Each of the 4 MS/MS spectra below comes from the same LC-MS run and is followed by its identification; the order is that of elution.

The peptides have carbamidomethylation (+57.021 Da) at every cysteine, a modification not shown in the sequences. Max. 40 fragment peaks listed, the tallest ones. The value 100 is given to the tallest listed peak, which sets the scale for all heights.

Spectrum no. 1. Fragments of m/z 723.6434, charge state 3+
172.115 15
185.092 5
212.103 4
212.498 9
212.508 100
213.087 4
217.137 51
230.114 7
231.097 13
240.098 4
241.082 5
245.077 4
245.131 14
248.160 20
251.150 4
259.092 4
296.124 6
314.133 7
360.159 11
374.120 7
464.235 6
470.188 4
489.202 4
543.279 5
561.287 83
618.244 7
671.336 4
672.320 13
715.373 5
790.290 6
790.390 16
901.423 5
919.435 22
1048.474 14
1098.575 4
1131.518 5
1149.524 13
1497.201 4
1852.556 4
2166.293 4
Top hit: MLDEEGDTQTEETQPSETK with an M+1 precursor, strong, 90%
Chemical formula: C86H138N22O41S | Calculated mass: 2166.9111 Da | Share of listed intensity explained: 70% | Protein: Eukaryotic translation initiation factor 2 subunit 2 (EIF2S2, P20042) | Stretches of unproven order: M1-L2, G6-D7, T8-Q9, T13-Q14, S16-E17, T18-K19
Labelled peaks: 185.092 = internal PS, 212.103 = internal TQ-H2O, 213.087 = internal TE-H2O, 217.137 = a2, 230.114 = internal TQ, 231.097 = internal TE, 241.082 = internal EE-H2O, 245.077 = internal DE, 245.131 = b2, 248.160 = y2, 259.092 = internal EE, 296.124 = internal PSE-H2O, 314.133 = internal PSE, 360.159 = b3, 374.120 = internal DEE, 464.235 = y4, 489.202 = b4, 543.279 = y5-H2O, 561.287 = y5, 618.244 = b5, 671.336 = y6-H2O, 672.320 = y6-NH3, 790.290 = b7, 790.390 = y7, 901.423 = y8-H2O, 919.435 = y8, 1048.474 = y9, 1131.518 = y10-H2O, 1149.524 = y10

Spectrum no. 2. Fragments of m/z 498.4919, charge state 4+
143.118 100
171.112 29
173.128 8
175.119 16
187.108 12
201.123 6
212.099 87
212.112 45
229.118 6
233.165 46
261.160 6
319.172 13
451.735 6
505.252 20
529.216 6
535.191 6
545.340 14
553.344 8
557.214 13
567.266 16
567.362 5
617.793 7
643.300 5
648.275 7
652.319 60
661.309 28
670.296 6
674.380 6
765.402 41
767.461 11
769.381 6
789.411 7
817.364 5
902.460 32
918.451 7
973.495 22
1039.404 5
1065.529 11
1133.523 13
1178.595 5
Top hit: (+43.01)-DQGRAVSTCAHLFWSGR, strong, 90%
Chemical formula: C84H127N29O26S | Calculated mass: 1989.9228 Da | Precursor error: +7.9 ppm | Share of listed intensity explained: 36% | Protein: Vacuolar protein sorting-associated protein 35 (VPS35, Q96QK1) | Stretches of unproven order: D1-V6, S15-G16
Labelled peaks: 175.119 = y1, 319.172 = y3, 451.735 = y7++, 505.252 = y4, 567.266 = y9++, 617.793 = y10++, 652.319 = y5, 661.309 = y11++, 765.402 = y6, 902.460 = y7, 973.495 = y8, 1133.523 = y9

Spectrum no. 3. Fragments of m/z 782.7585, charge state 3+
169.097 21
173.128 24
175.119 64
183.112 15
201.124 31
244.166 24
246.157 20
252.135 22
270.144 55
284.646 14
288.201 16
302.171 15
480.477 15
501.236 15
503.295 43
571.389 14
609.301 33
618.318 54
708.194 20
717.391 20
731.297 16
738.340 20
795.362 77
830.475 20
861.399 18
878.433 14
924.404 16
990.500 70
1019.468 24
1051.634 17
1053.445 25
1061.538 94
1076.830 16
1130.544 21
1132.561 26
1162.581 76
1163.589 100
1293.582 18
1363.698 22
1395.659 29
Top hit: QVSRGQKVTSLTACLVDQSLR, strong, 90%
Chemical formula: C97H172N32O33S | Calculated mass: 2345.2485 Da | Precursor error: +2.2 ppm | Share of listed intensity explained: 46% | Protein: Thy-1 membrane glycoprotein (THY1, P04216) | Stretches of unproven order: Q1-L11, Q18-S19
Labelled peaks: 175.119 = y1, 288.201 = y2, 302.171 = internal TSL, 503.295 = y4, 618.318 = y5, 717.391 = y6, 830.475 = y7, 990.500 = y8, 1061.538 = y9, 1162.581 = y10, 1163.589 = y10 isotope

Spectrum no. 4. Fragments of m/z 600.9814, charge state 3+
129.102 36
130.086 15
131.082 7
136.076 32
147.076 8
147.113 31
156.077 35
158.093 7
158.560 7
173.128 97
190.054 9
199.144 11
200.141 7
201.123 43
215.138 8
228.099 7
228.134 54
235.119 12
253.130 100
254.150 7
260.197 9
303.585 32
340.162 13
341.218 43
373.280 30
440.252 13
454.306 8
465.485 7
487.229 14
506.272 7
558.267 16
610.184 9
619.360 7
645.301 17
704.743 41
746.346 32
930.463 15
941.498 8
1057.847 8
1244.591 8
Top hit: SLTGVVNAQALTSAFSPH with an M+1 precursor, strong, 90%
Chemical formula: C79H126N22O26 | Calculated mass: 1798.9214 Da | Share of listed intensity explained: 50% | Protein: D-3-phosphoglycerate dehydrogenase (PHGDH, O43175) | Stretches of unproven order: S1-L2, T3-Q9
Labelled peaks: 156.077 = y1, 173.128 = a2, 199.144 = internal VV, 201.123 = b2, 215.138 = internal LT, 235.119 = y2-H2O, 253.130 = y2, 340.162 = y3, 440.252 = b5-H2O, 487.229 = y4, 558.267 = y5, 645.301 = y6, 746.346 = y7, 930.463 = y9, 941.498 = b10

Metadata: The biological material was derived from Homo sapiens. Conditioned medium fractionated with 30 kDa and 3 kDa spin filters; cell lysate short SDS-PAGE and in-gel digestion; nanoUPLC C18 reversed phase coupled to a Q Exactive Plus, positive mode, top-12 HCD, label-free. Recorded for this sample: strain: primary adipose-derived stem cells; medium: StemPro E8 serum- and albumin-free medium; time: 24 h preconditioning; method: nanoUPLC C18 reversed phase, Q Exactive Plus, positive mode, label-free. Fragmentation was done with HCD.